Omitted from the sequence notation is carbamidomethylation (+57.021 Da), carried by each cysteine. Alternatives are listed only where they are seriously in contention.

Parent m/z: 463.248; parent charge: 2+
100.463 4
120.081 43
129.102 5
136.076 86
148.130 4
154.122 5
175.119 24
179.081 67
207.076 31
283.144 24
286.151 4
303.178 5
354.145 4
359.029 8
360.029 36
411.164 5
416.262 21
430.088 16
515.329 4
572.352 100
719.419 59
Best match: (+43.01)-YFGVLQR
Reliability: high
Modifications: carbamylation on the N-terminus
Molecular formula: C43H64N12O11
Monoisotopic mass: 924.4818 Da
Explained intensity: 82%
Bonds covered: 6 of 6
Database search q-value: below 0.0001
Taxon: Mus musculus
Observed mass: 924.481 Da
Order taken from the database: none
Peak labels:
100.463 4 ?
120.081 43 imm(F)
129.102 5 ?
136.076 86 imm(Y)
148.130 4 ?
154.122 5 ?
175.119 24 y1
179.081 67 a1
207.076 31 b1
283.144 24 ?
286.151 4 y2-NH3
303.178 5 y2
354.145 4 b2
359.029 8 ?
360.029 36 ?
411.164 5 b3
416.262 21 y3
430.088 16 ?
515.329 4 y4
572.352 100 y5
719.419 59 y6

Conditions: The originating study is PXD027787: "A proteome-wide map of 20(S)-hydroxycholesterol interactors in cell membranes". Sample organism: Mus musculus. Sample conditions: strain: NIH3T3; material: cell lysate; extract: biotinylated 20(S)-hydroxycholesterol probe pulldown. The digesting enzyme was trypsin. The fragments were produced by HCD.